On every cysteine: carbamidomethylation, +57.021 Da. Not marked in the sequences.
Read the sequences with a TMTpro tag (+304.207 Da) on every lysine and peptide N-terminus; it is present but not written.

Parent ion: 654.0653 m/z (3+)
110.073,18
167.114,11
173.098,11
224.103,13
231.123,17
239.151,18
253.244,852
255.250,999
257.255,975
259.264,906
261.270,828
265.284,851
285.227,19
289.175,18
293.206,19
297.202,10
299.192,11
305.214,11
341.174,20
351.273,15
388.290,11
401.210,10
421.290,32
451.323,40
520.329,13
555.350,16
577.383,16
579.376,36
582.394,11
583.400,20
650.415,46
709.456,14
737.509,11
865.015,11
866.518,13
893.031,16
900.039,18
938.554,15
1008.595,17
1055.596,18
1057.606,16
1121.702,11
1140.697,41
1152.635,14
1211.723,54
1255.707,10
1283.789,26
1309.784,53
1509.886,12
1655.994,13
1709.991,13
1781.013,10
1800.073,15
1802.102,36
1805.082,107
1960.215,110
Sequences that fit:
- KQSSTAVAQK (90%)
Mods: only the fixed ones
Formula: C67[13C]21H153N17[15N]6O25
Theoretical neutral mass: 1959.1935 Da
Precursor neutral mass: 1959.174 Da
Residues the ladder does not order: Q2-S3
Peak annotations: 451.323 = y1; 579.376 = y2; 650.415 = y3; 1008.595 = y7; 737.509 = b1; 520.329 = b4++; 1140.697 = b5; 1211.723 = b6; 1509.886 = b9; 305.214 = tag ion

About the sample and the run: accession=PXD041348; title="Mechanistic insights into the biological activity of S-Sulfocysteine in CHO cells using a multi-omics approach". Biological source: Cricetulus griseus. Recorded for this sample: run type: fraction series; strain: CHO-K1 GS; material: cells; extract: tryptic peptides, high pH reversed-phase fraction; fraction: fraction 4. Cleaved with trypsin. Measurements were performed with timsTOF Pro as the instrument.